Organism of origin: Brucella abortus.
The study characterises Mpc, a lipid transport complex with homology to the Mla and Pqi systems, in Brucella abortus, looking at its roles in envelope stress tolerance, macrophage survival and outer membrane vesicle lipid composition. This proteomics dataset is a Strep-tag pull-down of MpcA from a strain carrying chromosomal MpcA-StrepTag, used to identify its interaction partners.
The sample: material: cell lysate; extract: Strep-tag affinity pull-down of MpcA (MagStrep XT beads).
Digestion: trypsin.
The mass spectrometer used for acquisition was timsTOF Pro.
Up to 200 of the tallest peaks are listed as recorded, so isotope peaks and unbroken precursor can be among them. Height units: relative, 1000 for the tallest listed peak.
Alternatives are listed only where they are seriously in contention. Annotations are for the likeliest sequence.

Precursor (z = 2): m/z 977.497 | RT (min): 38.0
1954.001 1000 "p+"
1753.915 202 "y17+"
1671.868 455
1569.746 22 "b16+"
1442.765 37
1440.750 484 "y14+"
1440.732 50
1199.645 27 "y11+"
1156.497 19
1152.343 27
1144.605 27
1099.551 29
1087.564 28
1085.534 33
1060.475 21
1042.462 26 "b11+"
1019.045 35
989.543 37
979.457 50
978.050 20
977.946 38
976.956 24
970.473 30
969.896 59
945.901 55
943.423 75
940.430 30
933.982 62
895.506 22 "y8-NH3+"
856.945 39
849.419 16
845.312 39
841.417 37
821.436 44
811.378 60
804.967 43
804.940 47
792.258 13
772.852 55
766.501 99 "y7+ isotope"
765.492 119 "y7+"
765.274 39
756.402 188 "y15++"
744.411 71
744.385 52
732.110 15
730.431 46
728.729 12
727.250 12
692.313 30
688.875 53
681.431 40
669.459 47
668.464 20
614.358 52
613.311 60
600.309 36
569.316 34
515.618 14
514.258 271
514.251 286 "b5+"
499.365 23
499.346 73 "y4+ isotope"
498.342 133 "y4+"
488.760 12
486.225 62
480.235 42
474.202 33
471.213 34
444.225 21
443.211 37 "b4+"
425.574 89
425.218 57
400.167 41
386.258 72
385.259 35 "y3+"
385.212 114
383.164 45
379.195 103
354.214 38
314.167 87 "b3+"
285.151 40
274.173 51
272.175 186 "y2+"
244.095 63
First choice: AELEAPSGTEGM(ox)PGIIIPR [almost certain, 99%]
Molecular formula: C84H140N22O29S; Theoretical neutral mass: 1952.9877 Da; Intensity explained: 47%; Cleavages seen: 10 of 18; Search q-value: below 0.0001; Protein match: Beta sliding clamp (dnaN, Q57G09); Location: 210-228; Species: Brucella abortus; Precursor neutral mass: 1952.979 Da; Residues the ladder does not order: A1-E2, P6-G8, T9-G11, P13-I15, P18-R19